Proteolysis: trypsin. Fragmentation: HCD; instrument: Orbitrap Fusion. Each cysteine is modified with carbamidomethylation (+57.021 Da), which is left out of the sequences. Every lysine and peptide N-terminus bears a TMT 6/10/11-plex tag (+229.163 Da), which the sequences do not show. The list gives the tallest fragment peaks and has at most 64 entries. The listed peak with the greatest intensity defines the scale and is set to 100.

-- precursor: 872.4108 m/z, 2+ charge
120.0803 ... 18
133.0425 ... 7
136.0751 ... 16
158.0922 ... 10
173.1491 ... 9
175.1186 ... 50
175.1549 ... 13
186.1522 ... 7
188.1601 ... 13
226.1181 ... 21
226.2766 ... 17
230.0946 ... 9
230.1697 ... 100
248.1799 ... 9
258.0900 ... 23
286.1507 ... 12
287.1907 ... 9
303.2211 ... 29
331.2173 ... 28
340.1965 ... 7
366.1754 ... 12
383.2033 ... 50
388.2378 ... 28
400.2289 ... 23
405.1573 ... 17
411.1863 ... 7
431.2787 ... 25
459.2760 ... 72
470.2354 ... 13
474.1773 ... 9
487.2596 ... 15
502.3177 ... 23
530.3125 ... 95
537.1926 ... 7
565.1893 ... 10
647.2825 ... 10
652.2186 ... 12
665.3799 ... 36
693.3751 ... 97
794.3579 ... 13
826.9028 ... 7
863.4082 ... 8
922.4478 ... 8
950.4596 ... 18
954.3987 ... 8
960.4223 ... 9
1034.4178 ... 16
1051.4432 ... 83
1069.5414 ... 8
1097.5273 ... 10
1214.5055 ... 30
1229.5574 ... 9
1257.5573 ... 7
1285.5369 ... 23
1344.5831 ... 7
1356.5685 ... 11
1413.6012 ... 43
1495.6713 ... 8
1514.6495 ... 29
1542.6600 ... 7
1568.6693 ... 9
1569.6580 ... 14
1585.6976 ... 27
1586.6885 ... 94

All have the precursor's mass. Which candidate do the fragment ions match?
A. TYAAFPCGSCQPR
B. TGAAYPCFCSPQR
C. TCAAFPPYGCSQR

Option B. Totals of matched b and y ions: 7 for A, 19 for B and 3 for C.

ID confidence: very high
Peaks accounted for: {"120.0803": "immonium F", "133.0425": "immonium C(cam)", "136.0751": "immonium Y", "158.0922": "y_1-17", "175.1186": "y_1", "226.1181": "int. PQ", "230.0946": "int. PC-28", "230.1697": "whole tag", "258.0900": "int. PC", "286.1507": "y_2-17", "303.2211": "a_1", "331.2173": "b_1", "383.2033": "y_3-17", "388.2378": "b_2", "400.2289": "y_3", "405.1573": "int. PCF", "431.2787": "a_3", "459.2760": "b_3", "470.2354": "y_4-17", "487.2596": "y_4", "502.3177": "a_4", "530.3125": "b_4", "565.1893": "int. PCFC", "652.2186": "int. PCFCS", "665.3799": "a_5", "693.3751": "b_5", "794.3579": "y_6", "863.4082": "p-18^2", "950.4596": "b_7", "954.3987": "y_7", "1034.4178": "y_8-17", "1051.4432": "y_8", "1097.5273": "b_8", "1214.5055": "y_9", "1229.5574": "a_9", "1257.5573": "b_9", "1285.5369": "y_10", "1344.5831": "b_10", "1356.5685": "y_11", "1413.6012": "y_12"}